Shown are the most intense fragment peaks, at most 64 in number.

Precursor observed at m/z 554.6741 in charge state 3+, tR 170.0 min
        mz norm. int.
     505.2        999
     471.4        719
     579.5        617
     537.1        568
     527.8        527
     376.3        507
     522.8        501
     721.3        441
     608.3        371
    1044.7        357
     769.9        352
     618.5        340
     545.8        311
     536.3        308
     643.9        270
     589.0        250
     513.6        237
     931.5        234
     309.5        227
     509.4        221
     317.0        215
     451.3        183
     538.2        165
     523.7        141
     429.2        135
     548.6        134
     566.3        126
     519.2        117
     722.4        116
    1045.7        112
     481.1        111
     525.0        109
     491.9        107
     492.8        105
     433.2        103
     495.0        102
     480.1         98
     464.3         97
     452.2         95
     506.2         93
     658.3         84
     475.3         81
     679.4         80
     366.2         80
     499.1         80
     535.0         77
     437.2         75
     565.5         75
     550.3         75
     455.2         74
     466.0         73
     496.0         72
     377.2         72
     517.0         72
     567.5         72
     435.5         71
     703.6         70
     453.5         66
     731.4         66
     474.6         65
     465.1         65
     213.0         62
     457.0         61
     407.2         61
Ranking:
* FAEFLLPLLIEK(+229.16) 99%
Chemical formula: C80[13C]4H133N14[15N]O19
Calculated monoisotopic mass: 1661.0007 Da
Backbone bonds with an ion: 7 of 11
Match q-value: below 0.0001
Source protein: MMS19 nucleotide excision repair protein homolog (MMS19, Q96T76)
Residues: 255-266
Species: Homo sapiens
Neutral mass: 1661.000 Da
Matched peaks: 376.3 y1 +K(+229.16), 505.2 y2 +E, 618.5 y3 +I, 731.4 y4 +L, 366.2 y4 2+, 471.4 y6 2+ +PL, 527.8 y7 2+ +L, 658.3 y9 2+ +FL, 608.3 b5, 721.3 b6 +L, 931.5 b8 +PL, 1044.7 b9 +L, 522.8 b9 2+, 579.5 b10 2+ +I, 643.9 b11 2+ +E, 548.6 p-H2O 3+, 377.2 y1 M+1, 506.2 y2 M+1, 1045.7 b9 M+1

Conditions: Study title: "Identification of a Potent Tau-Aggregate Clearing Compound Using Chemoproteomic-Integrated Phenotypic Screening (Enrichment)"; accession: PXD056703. Taxonomy: Homo sapiens. Sample conditions: strain: SH-SY5Y; material: cell lysate; extract: streptavidin enrichment of probe-labelled proteins. Digestion: trypsin. Run on Orbitrap Fusion Lumos, fragmented with CID. The fragment scans are low resolution (about ±0.5 m/z).